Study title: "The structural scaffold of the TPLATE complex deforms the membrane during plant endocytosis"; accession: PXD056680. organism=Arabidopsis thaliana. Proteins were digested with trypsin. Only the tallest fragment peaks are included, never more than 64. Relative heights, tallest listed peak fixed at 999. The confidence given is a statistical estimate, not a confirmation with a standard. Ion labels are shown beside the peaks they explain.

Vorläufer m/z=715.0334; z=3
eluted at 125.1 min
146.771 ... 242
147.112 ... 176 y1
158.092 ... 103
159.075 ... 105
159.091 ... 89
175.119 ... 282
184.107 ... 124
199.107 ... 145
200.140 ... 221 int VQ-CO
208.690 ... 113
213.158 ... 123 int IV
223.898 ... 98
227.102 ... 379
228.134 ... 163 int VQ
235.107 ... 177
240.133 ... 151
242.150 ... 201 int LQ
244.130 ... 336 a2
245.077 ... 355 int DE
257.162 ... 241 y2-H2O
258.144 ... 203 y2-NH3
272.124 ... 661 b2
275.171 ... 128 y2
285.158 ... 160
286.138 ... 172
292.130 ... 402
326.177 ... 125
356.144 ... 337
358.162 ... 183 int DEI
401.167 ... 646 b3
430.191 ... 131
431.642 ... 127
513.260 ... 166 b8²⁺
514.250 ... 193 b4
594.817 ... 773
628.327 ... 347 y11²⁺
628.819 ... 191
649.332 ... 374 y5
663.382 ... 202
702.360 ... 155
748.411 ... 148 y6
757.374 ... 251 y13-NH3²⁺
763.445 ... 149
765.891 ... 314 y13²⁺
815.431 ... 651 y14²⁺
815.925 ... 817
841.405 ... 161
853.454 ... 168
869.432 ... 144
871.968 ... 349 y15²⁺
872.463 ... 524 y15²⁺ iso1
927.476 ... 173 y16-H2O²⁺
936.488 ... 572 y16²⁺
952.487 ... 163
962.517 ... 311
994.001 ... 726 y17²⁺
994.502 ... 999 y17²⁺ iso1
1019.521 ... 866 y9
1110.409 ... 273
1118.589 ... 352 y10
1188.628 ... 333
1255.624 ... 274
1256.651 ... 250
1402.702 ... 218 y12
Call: [Carbamidomethyl]-VDEIVQFHVGDVVTC[Carbamidomethyl]LQK [0.75]; or anything else [0.25]
Neutral mass: 2142.078 Da